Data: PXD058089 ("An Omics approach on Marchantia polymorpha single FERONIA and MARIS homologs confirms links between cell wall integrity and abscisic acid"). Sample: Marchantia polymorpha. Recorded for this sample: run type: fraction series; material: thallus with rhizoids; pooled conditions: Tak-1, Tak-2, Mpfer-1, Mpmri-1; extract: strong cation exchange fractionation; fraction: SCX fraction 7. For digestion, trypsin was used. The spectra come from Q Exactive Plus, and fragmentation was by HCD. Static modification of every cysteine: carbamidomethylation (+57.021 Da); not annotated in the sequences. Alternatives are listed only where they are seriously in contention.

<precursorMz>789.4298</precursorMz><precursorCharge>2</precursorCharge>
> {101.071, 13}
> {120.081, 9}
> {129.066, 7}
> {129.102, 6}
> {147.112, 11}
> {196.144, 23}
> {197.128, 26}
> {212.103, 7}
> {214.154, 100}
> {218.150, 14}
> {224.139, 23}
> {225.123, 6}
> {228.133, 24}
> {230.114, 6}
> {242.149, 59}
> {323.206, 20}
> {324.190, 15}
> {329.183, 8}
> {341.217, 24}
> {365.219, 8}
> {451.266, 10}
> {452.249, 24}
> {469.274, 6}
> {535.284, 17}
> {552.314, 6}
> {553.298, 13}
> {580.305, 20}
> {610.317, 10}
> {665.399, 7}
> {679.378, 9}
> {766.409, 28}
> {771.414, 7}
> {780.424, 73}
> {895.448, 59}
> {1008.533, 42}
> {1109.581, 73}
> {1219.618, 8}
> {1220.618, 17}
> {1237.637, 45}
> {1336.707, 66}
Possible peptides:
1. QIVQTIESVQSFAK [firm]
PTMs: none | Molecular formula: C70H116N18O23 | Theoretical neutral mass: 1576.8461 Da | Error: -0.6 ppm | Explained intensity: 92% | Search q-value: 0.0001 | Precursor neutral mass: 1576.845 Da | Stretches of unproven order: Q1-I2
Identified fragments:
147.112 y1
218.150 y2
365.219 y3
452.249 y4
580.305 y5
679.378 y6
766.409 y7
895.448 y8
1008.533 y9
1109.581 y10
1237.637 y11
1336.707 y12
242.149 b2
341.217 b3
469.274 b4
129.102 y1-H2O
1219.618 y11-H2O
1220.618 y11-NH3
610.317 y11-H2O 2+
224.139 b2-H2O
225.123 b2-NH3
323.206 b3-H2O
324.190 b3-NH3
451.266 b4-H2O
552.314 b5-H2O
553.298 b5-NH3
665.399 b6-H2O
101.071 a1
214.154 a2
780.424 precursor-H2O 2+
212.103 internal QT-H2O
228.133 internal VQ
230.114 internal QT
329.183 internal VQT
120.081 immonium F